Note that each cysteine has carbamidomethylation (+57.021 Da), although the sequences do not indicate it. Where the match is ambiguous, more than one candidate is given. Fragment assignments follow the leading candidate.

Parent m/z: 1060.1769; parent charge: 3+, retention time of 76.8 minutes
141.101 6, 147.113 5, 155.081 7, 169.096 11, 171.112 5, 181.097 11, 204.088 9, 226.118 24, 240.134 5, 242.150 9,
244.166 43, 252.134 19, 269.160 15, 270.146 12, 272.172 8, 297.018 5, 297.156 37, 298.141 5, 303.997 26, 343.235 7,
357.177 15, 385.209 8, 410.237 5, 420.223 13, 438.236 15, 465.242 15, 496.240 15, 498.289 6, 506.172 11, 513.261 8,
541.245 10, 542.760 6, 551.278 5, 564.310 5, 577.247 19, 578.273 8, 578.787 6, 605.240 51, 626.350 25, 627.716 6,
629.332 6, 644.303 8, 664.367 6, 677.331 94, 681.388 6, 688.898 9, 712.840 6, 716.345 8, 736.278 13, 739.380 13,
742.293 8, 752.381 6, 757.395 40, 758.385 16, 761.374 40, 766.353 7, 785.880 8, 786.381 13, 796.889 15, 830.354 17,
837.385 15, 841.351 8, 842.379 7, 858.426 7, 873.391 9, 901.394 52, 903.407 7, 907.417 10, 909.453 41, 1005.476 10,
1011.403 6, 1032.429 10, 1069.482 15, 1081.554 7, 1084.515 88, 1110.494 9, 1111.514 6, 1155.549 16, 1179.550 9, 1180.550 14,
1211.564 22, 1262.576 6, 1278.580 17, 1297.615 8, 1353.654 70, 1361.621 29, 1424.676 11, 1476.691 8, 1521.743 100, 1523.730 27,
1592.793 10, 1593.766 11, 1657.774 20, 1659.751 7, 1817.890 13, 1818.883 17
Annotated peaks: {"141.10": "int AP-CO", "147.11": "y1", "155.08": "int PG", "169.10": "int AP", "171.11": "int GL", "226.12": "int PGA", "240.13": "int AAP", "242.15": "b2", "244.17": "y2", "252.13": "int APT-H2O", "270.15": "int APT", "297.16": "int PGAA", "298.14": "int APE", "343.24": "y3", "357.18": "b3", "385.21": "int DVGL", "438.24": "b4-H2O", "465.24": "int PGAAPA", "496.24": "b5-NH3", "506.17": "int PM(+15.99)GGM(+15.99)", "513.26": "b5", "542.76": "y10²⁺", "578.27": "y11²⁺", "605.24": "int PM(+15.99)GGM(+15.99)V", "626.35": "b6", "677.33": "y13²⁺", "712.84": "y14²⁺", "716.35": "y6", "739.38": "b7-H2O", "752.38": "y15-H2O²⁺", "757.40": "b7", "761.37": "y15²⁺", "796.89": "y16²⁺", "858.43": "y8", "909.45": "y19²⁺", "1084.52": "y10", "1155.55": "y11", "1211.56": "y25²⁺", "1262.58": "b12", "1353.65": "y13", "1361.62": "b13", "1424.68": "y14", "1521.74": "y15", "1592.79": "y16", "1593.77": "b17-CH4SO", "1657.77": "b17", "1817.89": "y19", "1818.88": "y19 M+1"}
Call: IQDVGLMPM(+15.99)GGM(+15.99)VPGAAPAPTAPEAAEEDVPK
ID confidence: 0.99
Mods: oxidation on M9 and oxidation on M12
Molecular formula: C136H220N34O47S3
Calculated monoisotopic mass: 3177.5032 Da
Intensity explained: 67%
Cleavages seen: 18 of 31
Protein match: Large ribosomal subunit protein bL12m (MRPL12, Q7YR75)

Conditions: Sample from Bos taurus. Conditions of this sample: material: testes parenchyma. Enzymatic digestion was performed using trypsin. Precursors were fragmented using HCD; instrument: Q Exactive.